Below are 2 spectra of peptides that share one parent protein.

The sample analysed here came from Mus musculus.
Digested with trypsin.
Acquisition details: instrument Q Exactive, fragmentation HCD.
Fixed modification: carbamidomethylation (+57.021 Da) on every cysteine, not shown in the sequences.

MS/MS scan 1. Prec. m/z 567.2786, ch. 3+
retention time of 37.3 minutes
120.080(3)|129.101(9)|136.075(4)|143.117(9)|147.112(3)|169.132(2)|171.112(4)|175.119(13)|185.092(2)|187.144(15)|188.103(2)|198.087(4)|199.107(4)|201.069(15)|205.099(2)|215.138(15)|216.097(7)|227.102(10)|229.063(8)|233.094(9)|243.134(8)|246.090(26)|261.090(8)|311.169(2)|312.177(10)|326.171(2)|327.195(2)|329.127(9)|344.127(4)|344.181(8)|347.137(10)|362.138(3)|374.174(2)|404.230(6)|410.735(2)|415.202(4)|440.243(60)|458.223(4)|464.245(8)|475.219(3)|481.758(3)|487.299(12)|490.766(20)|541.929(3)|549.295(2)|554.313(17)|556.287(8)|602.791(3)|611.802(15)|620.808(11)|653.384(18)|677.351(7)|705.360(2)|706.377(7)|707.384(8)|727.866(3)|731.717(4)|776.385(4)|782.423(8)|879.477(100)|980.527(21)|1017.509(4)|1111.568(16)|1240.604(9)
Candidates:
1) MNTLEMTPEVK[+114.0429]HR (0.99)
Fragment ions:
120.080(3) (unassigned)|129.101(9) (unassigned)|136.075(4) (unassigned)|143.117(9) (unassigned)|147.112(3) (unassigned)|169.132(2) (unassigned)|171.112(4) (int TP-CO)|175.119(13) (y1)|185.092(2) (unassigned)|187.144(15) (int TL-CO)|188.103(2) (int NT-CO)|198.087(4) (int NT-H2O)|199.107(4) (int TP)|201.069(15) (unassigned)|205.099(2) (int MT-CO)|215.138(15) (int TL)|216.097(7) (int NT)|227.102(10) (int PE)|229.063(8) (b2-NH3)|233.094(9) (int MT)|243.134(8) (int LE)|246.090(26) (b2)|261.090(8) (int EM)|311.169(2) (unassigned)|312.177(10) (y2)|326.171(2) (int PEV)|327.195(2) (y4^2)|329.127(9) (b3-H2O)|344.127(4) (int EMT-H2O)|344.181(8) (int TLE)|347.137(10) (b3)|362.138(3) (int EMT)|374.174(2) (int LEM)|404.230(6) (unassigned)|410.735(2) (unassigned)|415.202(4) (unassigned)|440.243(60) (y6^2)|458.223(4) (int NTLE)|464.245(8) (unassigned)|475.219(3) (int TLEM)|481.758(3) (y7-H2O^2)|487.299(12) (unassigned)|490.766(20) (y7^2)|541.929(3) (unassigned)|549.295(2) (unassigned)|554.313(17) (y3)|556.287(8) (y8^2)|602.791(3) (unassigned)|611.802(15) (y9-H2O^2)|620.808(11) (y9^2)|653.384(18) (y4)|677.351(7) (y10^2)|705.360(2) (unassigned)|706.377(7) (unassigned)|707.384(8) (unassigned)|727.866(3) (y11^2)|731.717(4) (unassigned)|776.385(4) (y12-NH3^2)|782.423(8) (y5)|879.477(100) (y6)|980.527(21) (y7)|1017.509(4) (unassigned)|1111.568(16) (y8)|1240.604(9) (y9)

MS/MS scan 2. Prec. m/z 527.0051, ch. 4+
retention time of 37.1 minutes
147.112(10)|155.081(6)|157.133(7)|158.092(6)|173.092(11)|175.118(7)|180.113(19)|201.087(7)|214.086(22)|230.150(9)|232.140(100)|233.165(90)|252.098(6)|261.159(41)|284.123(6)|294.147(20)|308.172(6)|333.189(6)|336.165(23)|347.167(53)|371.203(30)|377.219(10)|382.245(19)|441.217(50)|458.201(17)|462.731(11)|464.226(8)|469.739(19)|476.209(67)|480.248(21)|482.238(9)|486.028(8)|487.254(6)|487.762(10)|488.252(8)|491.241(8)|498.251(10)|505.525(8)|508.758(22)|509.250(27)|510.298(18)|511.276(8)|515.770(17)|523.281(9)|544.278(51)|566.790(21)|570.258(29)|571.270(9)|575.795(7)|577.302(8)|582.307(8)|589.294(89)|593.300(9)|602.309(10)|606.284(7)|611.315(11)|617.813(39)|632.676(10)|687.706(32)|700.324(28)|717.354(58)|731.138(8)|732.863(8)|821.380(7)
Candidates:
1) EATK[+114.0429]EVHIQAENAEFM[+15.9949]K (0.99)
Fragment ions:
147.112(10) (y1)|155.081(6) (unassigned)|157.133(7) (unassigned)|158.092(6) (unassigned)|173.092(11) (a2)|175.118(7) (unassigned)|180.113(19) (unassigned)|201.087(7) (b2)|214.086(22) (unassigned)|230.150(9) (y2-CH4SO)|232.140(100) (unassigned)|233.165(90) (unassigned)|252.098(6) (unassigned)|261.159(41) (unassigned)|284.123(6) (b3-H2O)|294.147(20) (y2)|308.172(6) (unassigned)|333.189(6) (unassigned)|336.165(23) (unassigned)|347.167(53) (unassigned)|371.203(30) (unassigned)|377.219(10) (y3-CH4SO)|382.245(19) (unassigned)|441.217(50) (y3)|458.201(17) (unassigned)|462.731(11) (unassigned)|464.226(8) (unassigned)|469.739(19) (unassigned)|476.209(67) (unassigned)|480.248(21) (unassigned)|482.238(9) (unassigned)|486.028(8) (unassigned)|487.254(6) (unassigned)|487.762(10) (unassigned)|488.252(8) (unassigned)|491.241(8) (unassigned)|498.251(10) (unassigned)|505.525(8) (unassigned)|508.758(22) (unassigned)|509.250(27) (unassigned)|510.298(18) (unassigned)|511.276(8) (unassigned)|515.770(17) (unassigned)|523.281(9) (unassigned)|544.278(51) (b4)|566.790(21) (b9-H2O^2)|570.258(29) (y4)|571.270(9) (unassigned)|575.795(7) (b9^2)|577.302(8) (y5-CH4SO)|582.307(8) (unassigned)|589.294(89) (unassigned)|593.300(9) (unassigned)|602.309(10) (b10-H2O^2)|606.284(7) (unassigned)|611.315(11) (b10^2)|617.813(39) (unassigned)|632.676(10) (unassigned)|687.706(32) (unassigned)|700.324(28) (unassigned)|717.354(58) (unassigned)|731.138(8) (unassigned)|732.863(8) (b12^2)|821.380(7) (unassigned)

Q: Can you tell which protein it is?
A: Heme oxygenase 1 (Hmox1, P14901).

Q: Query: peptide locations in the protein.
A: EATKEVHIQAENAEFMK (19-35), MNTLEMTPEVKHR (186-198).

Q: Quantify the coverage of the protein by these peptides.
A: The sequence coverage is 30 of 289 residues, equal to 10%.